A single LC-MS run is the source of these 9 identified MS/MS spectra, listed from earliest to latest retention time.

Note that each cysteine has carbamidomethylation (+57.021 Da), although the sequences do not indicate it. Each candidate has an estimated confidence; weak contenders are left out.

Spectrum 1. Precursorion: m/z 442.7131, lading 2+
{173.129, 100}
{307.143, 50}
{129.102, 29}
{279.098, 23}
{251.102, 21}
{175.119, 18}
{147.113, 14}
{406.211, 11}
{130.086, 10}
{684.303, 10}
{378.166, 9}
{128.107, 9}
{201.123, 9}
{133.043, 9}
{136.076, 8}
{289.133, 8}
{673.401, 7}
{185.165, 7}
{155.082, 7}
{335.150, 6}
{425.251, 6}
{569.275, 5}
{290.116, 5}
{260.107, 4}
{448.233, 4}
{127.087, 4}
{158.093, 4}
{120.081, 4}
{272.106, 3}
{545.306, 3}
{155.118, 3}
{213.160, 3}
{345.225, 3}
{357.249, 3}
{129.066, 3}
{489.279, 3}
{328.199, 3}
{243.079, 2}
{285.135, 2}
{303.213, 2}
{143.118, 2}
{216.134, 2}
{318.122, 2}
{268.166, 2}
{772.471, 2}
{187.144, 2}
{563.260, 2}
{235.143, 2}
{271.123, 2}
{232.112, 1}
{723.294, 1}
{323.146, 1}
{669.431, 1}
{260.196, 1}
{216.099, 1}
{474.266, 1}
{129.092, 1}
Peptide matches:
- TVDYVCK	near certain, 99%
PTMs: only the fixed ones | Calculated monoisotopic mass: 883.4110 Da | Precursor mass error: +0.8 ppm | Source protein: Amidohydrolase family protein (TDE_0146, Q73RE3)
Peak annotations: [(147.113, "y1"), (307.143, "y2"), (406.211, "y3"), (569.275, "y4"), (684.303, "y5"), (201.123, "b2"), (129.102, "y1-H2O"), (130.086, "y1-NH3"), (289.133, "y2-H2O"), (290.116, "y2-NH3"), (173.129, "a2"), (232.112, "int. VC-CO"), (251.102, "int. DY-CO"), (260.107, "int. VC"), (279.098, "int. DY"), (378.166, "int. VDY"), (133.043, "immonium C(cam)"), (136.076, "immonium Y")]

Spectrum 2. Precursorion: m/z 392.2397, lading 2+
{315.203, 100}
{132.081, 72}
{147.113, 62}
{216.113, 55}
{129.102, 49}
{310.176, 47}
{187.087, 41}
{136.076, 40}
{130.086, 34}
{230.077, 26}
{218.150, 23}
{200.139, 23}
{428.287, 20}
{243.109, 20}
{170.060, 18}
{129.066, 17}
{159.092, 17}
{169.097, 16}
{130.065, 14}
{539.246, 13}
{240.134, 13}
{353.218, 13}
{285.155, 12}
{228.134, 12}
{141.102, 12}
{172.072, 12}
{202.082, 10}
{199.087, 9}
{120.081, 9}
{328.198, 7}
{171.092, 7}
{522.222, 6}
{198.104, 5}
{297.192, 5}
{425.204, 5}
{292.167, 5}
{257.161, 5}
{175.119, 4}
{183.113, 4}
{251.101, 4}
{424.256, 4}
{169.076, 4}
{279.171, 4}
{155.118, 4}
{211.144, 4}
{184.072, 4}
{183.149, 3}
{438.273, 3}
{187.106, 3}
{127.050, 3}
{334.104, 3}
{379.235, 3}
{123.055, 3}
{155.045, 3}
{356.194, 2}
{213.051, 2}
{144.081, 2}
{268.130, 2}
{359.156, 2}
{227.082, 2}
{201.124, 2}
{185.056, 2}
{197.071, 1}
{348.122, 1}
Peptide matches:
- AGNIIPAK	near certain, 99%
PTMs: none | Calculated monoisotopic mass: 782.4650 Da | Precursor mass error: -0.2 ppm | Source protein: Alpha-2-macroglobulin family protein (TDE_2137, Q73KT0)
Peak annotations: [(147.113, "y1"), (218.150, "y2"), (315.203, "y3"), (428.287, "y4"), (129.066, "b2"), (243.109, "b3"), (356.194, "b4"), (129.102, "y1-H2O"), (130.086, "y1-NH3"), (200.139, "y2-H2O"), (201.124, "y2-NH3"), (297.192, "y3-H2O"), (328.198, "a4"), (285.155, "int. GNI"), (438.273, "int. NIIP")]

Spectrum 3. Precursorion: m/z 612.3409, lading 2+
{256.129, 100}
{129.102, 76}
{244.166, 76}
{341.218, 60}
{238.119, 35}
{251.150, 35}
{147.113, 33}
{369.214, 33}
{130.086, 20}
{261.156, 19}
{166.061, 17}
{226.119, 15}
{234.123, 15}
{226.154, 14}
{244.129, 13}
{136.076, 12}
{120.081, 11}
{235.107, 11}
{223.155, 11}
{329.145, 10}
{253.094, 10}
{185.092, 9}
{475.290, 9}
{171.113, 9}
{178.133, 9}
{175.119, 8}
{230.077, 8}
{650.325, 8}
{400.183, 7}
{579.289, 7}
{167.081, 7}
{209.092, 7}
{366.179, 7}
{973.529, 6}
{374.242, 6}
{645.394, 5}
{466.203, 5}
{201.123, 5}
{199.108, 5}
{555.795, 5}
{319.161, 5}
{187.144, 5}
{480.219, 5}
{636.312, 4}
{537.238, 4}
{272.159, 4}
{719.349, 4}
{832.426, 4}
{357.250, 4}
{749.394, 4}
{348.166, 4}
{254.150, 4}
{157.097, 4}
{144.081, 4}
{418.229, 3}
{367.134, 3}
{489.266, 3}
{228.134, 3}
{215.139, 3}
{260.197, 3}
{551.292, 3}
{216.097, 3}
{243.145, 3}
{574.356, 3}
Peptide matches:
- LHDNVAVTLNK	near certain, 99%
PTMs: none | Calculated monoisotopic mass: 1222.6670 Da | Precursor mass error: +0.2 ppm | Source protein: Inosine-5'-monophosphate dehydrogenase (guaB, Q73JB0)
Peak annotations: [(147.113, "y1"), (261.156, "y2"), (374.242, "y3"), (475.290, "y4"), (574.356, "y5"), (645.394, "y6"), (973.529, "y9"), (555.795, "y10++"), (251.150, "b2"), (366.179, "b3"), (480.219, "b4"), (579.289, "b5"), (650.325, "b6"), (749.394, "b7"), (129.102, "y1-H2O"), (130.086, "y1-NH3"), (243.145, "y2-H2O"), (244.129, "y2-NH3"), (348.166, "b3-H2O"), (832.426, "b8-H2O"), (223.155, "a2"), (551.292, "a5"), (254.150, "int. AVT-H2O"), (272.159, "int. AVT"), (329.145, "int. DNV"), (367.134, "int. HDN"), (400.183, "int. DNVA"), (466.203, "int. HDNV")]

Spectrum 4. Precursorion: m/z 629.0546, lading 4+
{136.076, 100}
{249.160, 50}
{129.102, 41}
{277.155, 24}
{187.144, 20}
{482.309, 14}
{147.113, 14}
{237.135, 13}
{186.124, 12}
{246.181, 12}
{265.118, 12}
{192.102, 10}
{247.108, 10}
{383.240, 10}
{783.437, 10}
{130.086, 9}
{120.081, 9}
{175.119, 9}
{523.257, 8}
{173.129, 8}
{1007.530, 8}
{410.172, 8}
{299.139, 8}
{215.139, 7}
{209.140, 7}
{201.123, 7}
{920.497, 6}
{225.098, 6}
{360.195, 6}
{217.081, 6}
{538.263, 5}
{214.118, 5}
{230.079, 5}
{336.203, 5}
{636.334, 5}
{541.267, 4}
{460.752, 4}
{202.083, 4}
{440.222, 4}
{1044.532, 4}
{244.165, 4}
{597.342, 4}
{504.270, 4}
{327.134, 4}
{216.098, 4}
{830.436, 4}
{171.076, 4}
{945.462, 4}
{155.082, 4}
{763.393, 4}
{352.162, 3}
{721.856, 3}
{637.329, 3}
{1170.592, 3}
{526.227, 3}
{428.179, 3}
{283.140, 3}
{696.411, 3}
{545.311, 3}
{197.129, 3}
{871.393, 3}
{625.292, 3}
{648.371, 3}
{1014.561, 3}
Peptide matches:
- LYYTITDNSGNTYSHSVDVHVK	near certain, 99%
PTMs: none | Calculated monoisotopic mass: 2512.1870 Da | Precursor mass error: +0.9 ppm | Source protein: Uncharacterized protein (TDE_2708, Q73J68)
Peak annotations: [(147.113, "y1"), (246.181, "y2"), (383.240, "y3"), (482.309, "y4"), (597.342, "y5"), (696.411, "y6"), (783.437, "y7"), (920.497, "y8"), (460.752, "y8++"), (1007.530, "y9"), (504.270, "y9++"), (1170.592, "y10"), (721.856, "y13++"), (277.155, "b2"), (440.222, "b3"), (541.267, "b4"), (129.102, "y1-H2O"), (130.086, "y1-NH3"), (871.393, "y16-NH3++"), (523.257, "b4-H2O"), (249.160, "a2"), (187.144, "int. TI-CO"), (197.129, "int. TI-H2O"), (202.083, "int. NS"), (209.140, "int. VH-CO"), (215.139, "int. TI"), (216.098, "int. NT"), (217.081, "int. TD"), (225.098, "int. SH"), (230.079, "int. DN"), (237.135, "int. VH"), (247.108, "int. YT-H2O"), (265.118, "int. YT"), (299.139, "int. YY-CO"), (327.134, "int. YY"), (336.203, "int. VHV"), (352.162, "int. DVH"), (410.172, "int. YYT-H2O"), (428.179, "int. YYT"), (136.076, "immonium Y")]

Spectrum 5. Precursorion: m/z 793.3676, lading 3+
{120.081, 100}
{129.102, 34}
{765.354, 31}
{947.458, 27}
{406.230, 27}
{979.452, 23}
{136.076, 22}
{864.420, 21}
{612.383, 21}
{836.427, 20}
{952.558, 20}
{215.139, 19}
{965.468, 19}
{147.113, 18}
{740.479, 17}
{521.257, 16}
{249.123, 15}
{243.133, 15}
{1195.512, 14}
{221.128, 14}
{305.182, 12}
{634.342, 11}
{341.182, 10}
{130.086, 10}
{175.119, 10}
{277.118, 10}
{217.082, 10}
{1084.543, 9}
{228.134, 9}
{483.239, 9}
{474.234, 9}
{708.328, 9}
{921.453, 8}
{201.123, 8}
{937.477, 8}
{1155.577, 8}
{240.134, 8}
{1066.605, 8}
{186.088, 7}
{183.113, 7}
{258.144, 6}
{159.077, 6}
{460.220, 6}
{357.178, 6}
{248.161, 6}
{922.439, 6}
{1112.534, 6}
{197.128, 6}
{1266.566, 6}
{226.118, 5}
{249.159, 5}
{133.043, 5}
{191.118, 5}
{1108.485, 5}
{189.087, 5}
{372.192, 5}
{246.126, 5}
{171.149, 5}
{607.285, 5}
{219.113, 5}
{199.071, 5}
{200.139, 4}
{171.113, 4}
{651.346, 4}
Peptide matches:
- SRSEFTGVTFASEGQCLDTGTK	near certain, 99%
PTMs: only the fixed ones | Calculated monoisotopic mass: 2377.0856 Da | Precursor mass error: -1.9 ppm | Source protein: FeS assembly protein SufB (sufB, Q73PX8)
Peak annotations: [(147.113, "y1"), (248.161, "y2"), (305.182, "y3"), (406.230, "y4"), (521.257, "y5"), (634.342, "y6"), (922.439, "y8"), (979.452, "y9"), (1108.485, "y10"), (1266.566, "y12"), (460.220, "b4"), (607.285, "b5"), (708.328, "b6"), (765.354, "b7"), (864.420, "b8"), (965.468, "b9"), (483.239, "b9++"), (1112.534, "b10"), (129.102, "y1-H2O"), (130.086, "y1-NH3"), (947.458, "b9-H2O"), (474.234, "b9-H2O++"), (836.427, "a8"), (937.477, "a9"), (1084.543, "a10"), (159.077, "int. TG"), (183.113, "int. VT-H2O"), (186.088, "int. GQ"), (189.087, "int. SE-CO"), (191.118, "int. FA-CO"), (199.071, "int. SE-H2O"), (201.123, "int. VT"), (217.082, "int. SE"), (219.113, "int. FA"), (221.128, "int. FT-CO"), (240.134, "int. TGV-H2O"), (249.123, "int. FT"), (258.144, "int. TGV"), (277.118, "int. EF"), (120.081, "immonium F"), (133.043, "immonium C(cam)")]

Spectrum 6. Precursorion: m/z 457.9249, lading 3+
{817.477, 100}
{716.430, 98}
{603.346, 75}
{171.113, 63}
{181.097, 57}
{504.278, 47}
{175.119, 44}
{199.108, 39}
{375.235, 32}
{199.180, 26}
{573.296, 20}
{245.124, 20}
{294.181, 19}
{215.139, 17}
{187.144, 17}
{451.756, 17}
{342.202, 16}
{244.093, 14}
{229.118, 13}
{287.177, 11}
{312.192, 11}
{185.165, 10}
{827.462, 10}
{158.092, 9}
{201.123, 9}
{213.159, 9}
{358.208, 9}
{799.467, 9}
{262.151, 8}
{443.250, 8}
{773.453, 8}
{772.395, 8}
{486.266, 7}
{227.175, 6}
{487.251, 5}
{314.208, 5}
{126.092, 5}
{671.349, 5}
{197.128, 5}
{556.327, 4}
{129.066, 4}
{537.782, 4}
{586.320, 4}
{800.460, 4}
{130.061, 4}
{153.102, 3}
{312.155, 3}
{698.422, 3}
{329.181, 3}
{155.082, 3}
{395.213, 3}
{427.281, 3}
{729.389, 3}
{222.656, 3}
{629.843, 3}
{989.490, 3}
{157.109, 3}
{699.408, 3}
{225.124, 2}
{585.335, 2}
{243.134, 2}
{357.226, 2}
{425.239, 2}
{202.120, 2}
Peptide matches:
- LIAGDLTDELRR	near certain, 99%
PTMs: none | Calculated monoisotopic mass: 1370.7518 Da | Precursor mass error: +0.8 ppm | Source protein: DUF2225 domain-containing protein (TDE_2274, Q73KE4)
Peak annotations: [(175.119, "y1"), (222.656, "y3++"), (287.177, "y4++"), (395.213, "y6++"), (451.756, "y7++"), (537.782, "y9++"), (573.296, "y10++"), (629.843, "y11++"), (227.175, "b2"), (157.109, "y1-H2O"), (158.092, "y1-NH3"), (427.281, "y3-NH3"), (556.327, "y4-NH3"), (671.349, "y5-NH3"), (772.395, "y6-NH3"), (443.250, "y7-NH3++"), (199.180, "a2")]

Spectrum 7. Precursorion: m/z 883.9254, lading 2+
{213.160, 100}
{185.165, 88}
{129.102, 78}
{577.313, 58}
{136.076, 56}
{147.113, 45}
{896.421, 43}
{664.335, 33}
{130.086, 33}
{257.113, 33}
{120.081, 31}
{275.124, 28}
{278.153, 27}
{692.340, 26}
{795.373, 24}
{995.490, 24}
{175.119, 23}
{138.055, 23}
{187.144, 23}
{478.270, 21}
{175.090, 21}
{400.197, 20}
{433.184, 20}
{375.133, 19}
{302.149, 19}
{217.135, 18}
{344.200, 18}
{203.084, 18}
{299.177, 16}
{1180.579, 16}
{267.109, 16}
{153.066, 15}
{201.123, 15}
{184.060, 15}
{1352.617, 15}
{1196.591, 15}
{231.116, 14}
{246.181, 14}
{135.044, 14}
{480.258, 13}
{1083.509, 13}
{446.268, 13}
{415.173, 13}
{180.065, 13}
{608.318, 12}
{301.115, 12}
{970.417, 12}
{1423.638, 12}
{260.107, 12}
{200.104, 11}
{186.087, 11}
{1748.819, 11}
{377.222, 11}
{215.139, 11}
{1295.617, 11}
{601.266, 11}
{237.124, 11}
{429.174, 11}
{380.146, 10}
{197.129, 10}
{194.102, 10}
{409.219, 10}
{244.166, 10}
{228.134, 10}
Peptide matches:
- IVMAGDGQVTMGETVMK	near certain, 99%
PTMs: none | Calculated monoisotopic mass: 1765.8413 Da | Precursor mass error: -2.8 ppm | Source protein: ATP-dependent protease subunit HslV (hslV, P61478)
Peak annotations: [(147.113, "y1"), (278.153, "y2"), (377.222, "y3"), (478.270, "y4"), (664.335, "y6"), (795.373, "y7"), (896.421, "y8"), (995.490, "y9"), (1180.579, "y11"), (1352.617, "y13"), (213.160, "b2"), (344.200, "b3"), (129.102, "y1-H2O"), (130.086, "y1-NH3"), (185.165, "a2"), (260.107, "int. MAG"), (301.115, "int. DGQ"), (375.133, "int. MAGD")]

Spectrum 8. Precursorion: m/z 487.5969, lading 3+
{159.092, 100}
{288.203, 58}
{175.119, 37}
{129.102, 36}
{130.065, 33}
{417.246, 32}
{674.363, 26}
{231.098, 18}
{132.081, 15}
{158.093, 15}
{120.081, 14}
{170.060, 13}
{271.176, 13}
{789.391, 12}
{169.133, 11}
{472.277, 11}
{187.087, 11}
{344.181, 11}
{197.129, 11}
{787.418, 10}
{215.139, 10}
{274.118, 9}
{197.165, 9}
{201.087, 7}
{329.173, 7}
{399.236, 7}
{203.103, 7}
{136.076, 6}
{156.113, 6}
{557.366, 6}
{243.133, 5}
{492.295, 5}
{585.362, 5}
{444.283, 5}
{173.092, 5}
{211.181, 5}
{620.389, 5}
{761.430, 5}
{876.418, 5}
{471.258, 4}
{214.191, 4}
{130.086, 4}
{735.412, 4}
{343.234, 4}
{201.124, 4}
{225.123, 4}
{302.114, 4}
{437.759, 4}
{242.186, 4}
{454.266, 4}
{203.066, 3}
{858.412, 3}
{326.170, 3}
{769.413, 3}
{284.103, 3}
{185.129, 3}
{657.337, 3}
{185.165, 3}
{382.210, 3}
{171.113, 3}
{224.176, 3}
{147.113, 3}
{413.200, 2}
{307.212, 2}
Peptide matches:
- KITELSDWAELR	near certain, 99%
PTMs: none | Calculated monoisotopic mass: 1459.7671 Da | Precursor mass error: +1.2 ppm | Source protein: Methionine--tRNA ligase (metG, Q73NT9)
Peak annotations: [(175.119, "y1"), (288.203, "y2"), (417.246, "y3"), (674.363, "y5"), (789.391, "y6"), (876.418, "y7"), (242.186, "b2"), (343.234, "b3"), (472.277, "b4"), (585.362, "b5"), (787.418, "b7"), (158.093, "y1-NH3"), (271.176, "y2-NH3"), (399.236, "y3-H2O"), (471.258, "y4-NH3"), (657.337, "y5-NH3"), (329.173, "y5-NH3++"), (858.412, "y7-H2O"), (224.176, "b2-H2O"), (454.266, "b4-H2O"), (769.413, "b7-H2O"), (214.191, "a2"), (444.283, "a4"), (557.366, "a5"), (173.092, "int. AE-CO"), (197.129, "int. IT-H2O"), (201.087, "int. AE"), (201.124, "int. LS"), (203.066, "int. SD"), (203.103, "int. TE-CO"), (215.139, "int. IT"), (225.123, "int. EL-H2O"), (231.098, "int. TE"), (243.133, "int. EL"), (274.118, "int. DW-CO"), (302.114, "int. DW"), (326.170, "int. ITE-H2O"), (344.181, "int. ITE"), (159.092, "immonium W")]

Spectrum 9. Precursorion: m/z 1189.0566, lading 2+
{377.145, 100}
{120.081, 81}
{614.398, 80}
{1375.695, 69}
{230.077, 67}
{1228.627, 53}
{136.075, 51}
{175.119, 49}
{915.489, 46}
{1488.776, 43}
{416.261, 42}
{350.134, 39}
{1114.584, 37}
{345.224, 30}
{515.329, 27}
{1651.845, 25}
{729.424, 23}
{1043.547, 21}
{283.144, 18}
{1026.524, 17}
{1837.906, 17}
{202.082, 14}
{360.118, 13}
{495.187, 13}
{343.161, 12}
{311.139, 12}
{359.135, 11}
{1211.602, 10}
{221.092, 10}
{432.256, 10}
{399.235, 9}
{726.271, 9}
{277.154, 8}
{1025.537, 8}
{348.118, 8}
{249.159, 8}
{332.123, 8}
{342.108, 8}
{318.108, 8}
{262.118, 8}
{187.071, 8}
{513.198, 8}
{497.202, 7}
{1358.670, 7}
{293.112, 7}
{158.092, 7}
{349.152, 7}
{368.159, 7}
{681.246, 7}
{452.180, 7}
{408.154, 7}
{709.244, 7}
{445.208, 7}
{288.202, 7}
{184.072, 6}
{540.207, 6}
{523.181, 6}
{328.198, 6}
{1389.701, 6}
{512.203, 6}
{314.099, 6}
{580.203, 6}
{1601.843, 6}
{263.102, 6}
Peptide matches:
- NDFYGEYLFNAQGEDVVAGIR	near certain, 99%
PTMs: none | Calculated monoisotopic mass: 2376.1022 Da | Precursor mass error: -1.5 ppm | Source protein: Pyruvate, phosphate dikinase (ppdK, Q73MK7)
Peak annotations: [(175.119, "y1"), (288.202, "y2"), (345.224, "y3"), (416.261, "y4"), (515.329, "y5"), (614.398, "y6"), (729.424, "y7"), (915.489, "y9"), (1043.547, "y10"), (1114.584, "y11"), (1228.627, "y12"), (1375.695, "y13"), (1488.776, "y14"), (1651.845, "y15"), (1837.906, "y17"), (230.077, "b2"), (377.145, "b3"), (540.207, "b4"), (726.271, "b6"), (158.092, "y1-NH3"), (328.198, "y3-NH3"), (399.235, "y4-NH3"), (1025.537, "y10-H2O"), (1026.524, "y10-NH3"), (1211.602, "y12-NH3"), (1358.670, "y13-NH3"), (359.135, "b3-H2O"), (360.118, "b3-NH3"), (523.181, "b4-NH3"), (580.203, "b5-NH3"), (709.244, "b6-NH3"), (202.082, "a2"), (349.152, "a3"), (187.071, "int. GE"), (221.092, "int. YG"), (249.159, "int. YL-CO"), (262.118, "int. FN"), (263.102, "int. DF"), (277.154, "int. YL"), (283.144, "int. FY-CO"), (293.112, "int. EY"), (311.139, "int. FY"), (332.123, "int. YGE-H2O"), (350.134, "int. YGE"), (368.159, "int. FYG"), (497.202, "int. FYGE"), (513.198, "int. YGEY"), (120.081, "immonium F"), (136.075, "immonium Y")]
Likely interfering peptide: DINFMGVIVTNENVTLADKER, 2+, precursor 1189.61. Ions: b3 343.161, y3 432.256, y12 1389.701, y14 1601.843

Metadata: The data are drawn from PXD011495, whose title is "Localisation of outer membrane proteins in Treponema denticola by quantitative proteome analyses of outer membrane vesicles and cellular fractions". Species sampled: Treponema denticola ATCC 35405. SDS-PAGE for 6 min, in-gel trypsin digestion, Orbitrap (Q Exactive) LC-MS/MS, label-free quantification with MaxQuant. Recorded for this sample: strain: ATCC 35405. The proteins underwent trypsin digestion. Instrument = Q Exactive.